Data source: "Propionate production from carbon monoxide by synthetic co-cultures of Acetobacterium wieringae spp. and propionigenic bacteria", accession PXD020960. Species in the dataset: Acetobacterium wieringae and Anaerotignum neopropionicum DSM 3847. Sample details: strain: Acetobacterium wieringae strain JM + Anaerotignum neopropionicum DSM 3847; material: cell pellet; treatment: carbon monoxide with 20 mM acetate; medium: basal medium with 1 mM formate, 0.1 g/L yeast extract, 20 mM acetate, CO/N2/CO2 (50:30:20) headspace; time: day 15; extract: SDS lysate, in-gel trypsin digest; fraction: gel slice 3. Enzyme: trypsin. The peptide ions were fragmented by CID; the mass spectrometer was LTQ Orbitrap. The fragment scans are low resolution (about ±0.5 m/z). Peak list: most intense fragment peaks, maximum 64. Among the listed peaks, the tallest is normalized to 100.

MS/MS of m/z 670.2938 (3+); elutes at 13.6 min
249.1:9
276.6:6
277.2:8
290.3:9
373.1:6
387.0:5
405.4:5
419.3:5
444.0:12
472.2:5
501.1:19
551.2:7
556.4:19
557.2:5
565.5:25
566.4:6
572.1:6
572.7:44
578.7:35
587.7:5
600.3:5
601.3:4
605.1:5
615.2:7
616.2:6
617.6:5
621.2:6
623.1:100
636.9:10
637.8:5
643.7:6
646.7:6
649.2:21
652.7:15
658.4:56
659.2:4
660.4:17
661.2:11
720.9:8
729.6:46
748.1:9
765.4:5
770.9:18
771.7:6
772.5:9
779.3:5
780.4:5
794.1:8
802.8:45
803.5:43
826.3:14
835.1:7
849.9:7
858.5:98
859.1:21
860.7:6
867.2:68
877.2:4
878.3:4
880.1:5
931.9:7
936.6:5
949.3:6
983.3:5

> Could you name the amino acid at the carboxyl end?
It is arginine (R).

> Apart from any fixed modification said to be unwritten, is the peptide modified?
Yes, the peptide has oxidation on M4.

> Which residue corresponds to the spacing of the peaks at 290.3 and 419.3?
A gap of 129.0 fits glutamate (E), residue mass 129.0.

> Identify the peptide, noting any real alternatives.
{"FEQM(+15.99)NVDENNPQKEDR": "99%"}

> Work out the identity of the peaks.
249.1 a2, 277.2 b2, 290.3 y2, 405.4 b3, 419.3 y3, 444.0 y7++, 501.1 y8++, 556.4 y9-H2O++, 565.5 y9++, 578.7 y14+++, 623.1 y10++, 649.2 b5-NH3, 729.6 y12++, 765.4 b6, 772.5 y6, 802.8 y13++, 867.2 y14++